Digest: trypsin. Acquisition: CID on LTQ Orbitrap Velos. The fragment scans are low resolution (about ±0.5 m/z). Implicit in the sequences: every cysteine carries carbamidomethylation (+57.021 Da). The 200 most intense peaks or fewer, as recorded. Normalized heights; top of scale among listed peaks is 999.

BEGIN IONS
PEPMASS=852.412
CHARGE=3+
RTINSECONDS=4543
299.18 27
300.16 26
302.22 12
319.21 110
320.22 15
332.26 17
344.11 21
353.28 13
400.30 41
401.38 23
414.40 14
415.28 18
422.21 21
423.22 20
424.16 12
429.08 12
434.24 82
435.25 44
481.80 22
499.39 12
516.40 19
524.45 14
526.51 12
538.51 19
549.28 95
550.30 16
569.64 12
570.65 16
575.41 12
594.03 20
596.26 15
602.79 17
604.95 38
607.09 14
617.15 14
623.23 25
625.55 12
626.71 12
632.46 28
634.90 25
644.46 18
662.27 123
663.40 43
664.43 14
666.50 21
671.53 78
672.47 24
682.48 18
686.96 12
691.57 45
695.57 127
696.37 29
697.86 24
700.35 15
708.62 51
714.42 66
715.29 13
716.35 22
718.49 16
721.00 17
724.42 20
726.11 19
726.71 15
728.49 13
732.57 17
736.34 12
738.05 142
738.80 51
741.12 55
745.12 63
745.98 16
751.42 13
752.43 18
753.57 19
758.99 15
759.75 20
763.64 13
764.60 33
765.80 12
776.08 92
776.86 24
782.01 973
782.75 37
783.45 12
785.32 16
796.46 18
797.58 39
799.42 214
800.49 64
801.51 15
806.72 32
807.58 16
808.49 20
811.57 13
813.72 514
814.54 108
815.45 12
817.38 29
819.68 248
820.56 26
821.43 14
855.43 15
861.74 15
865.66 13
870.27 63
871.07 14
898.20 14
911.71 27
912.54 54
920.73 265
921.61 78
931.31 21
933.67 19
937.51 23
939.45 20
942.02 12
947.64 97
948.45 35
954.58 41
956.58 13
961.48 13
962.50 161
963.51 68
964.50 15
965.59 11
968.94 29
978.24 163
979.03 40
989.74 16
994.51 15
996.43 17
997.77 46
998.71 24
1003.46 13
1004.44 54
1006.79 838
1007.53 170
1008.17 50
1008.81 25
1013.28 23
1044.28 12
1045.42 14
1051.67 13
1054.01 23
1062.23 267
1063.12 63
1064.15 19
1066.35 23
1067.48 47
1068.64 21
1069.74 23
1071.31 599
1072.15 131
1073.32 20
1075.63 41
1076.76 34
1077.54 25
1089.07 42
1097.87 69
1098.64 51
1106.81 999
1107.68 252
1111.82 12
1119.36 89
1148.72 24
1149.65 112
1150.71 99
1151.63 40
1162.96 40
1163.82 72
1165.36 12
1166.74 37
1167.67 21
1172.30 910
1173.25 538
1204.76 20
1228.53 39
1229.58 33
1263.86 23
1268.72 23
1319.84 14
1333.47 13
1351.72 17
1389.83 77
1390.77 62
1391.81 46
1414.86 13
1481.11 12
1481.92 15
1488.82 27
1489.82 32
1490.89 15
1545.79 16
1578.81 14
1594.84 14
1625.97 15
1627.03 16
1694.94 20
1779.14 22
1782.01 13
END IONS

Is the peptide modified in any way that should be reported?
No modifications to list.

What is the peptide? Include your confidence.
1. VLMAEGDTIHVGQEIYHIDDGSR (firm, 99%)

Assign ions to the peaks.
319.21 y3 | 434.24 y4 | 481.80 y8 2+ | 549.28 y5 | 550.30 y5 isotope | 662.27 y6 | 663.40 y6 isotope | 695.57 y12 2+ | 716.35 b7 | 738.05 y20 3+ | 776.08 y21-H2O 3+ or y21-NH3 3+ | 782.01 y21 3+ | 797.58 b15 2+ | 799.42 y7 | 800.49 y7 isotope | 813.72 y14 2+ | 817.38 b8 | 819.68 y22 3+ | 912.54 b9-H2O | 920.73 y16 2+ | 947.64 b17 2+ | 962.50 y8 | 963.51 y8 isotope | 978.24 y17 2+ | 1006.79 y18 2+ | 1067.48 b10 | 1068.64 b10 isotope | 1071.31 y19 2+ | 1075.63 y9 | 1076.76 y9 isotope | 1106.81 y20 2+ | 1119.36 b20 2+ | 1166.74 b11 | 1167.67 b11 isotope | 1172.30 y21 2+ | 1488.82 y13

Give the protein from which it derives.
Dihydrolipoyl dehydrogenase (pdhD, Q600F1, Mesomycoplasma hyopneumoniae), residues 58 to 80.

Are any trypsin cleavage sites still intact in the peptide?
Zero missed sites.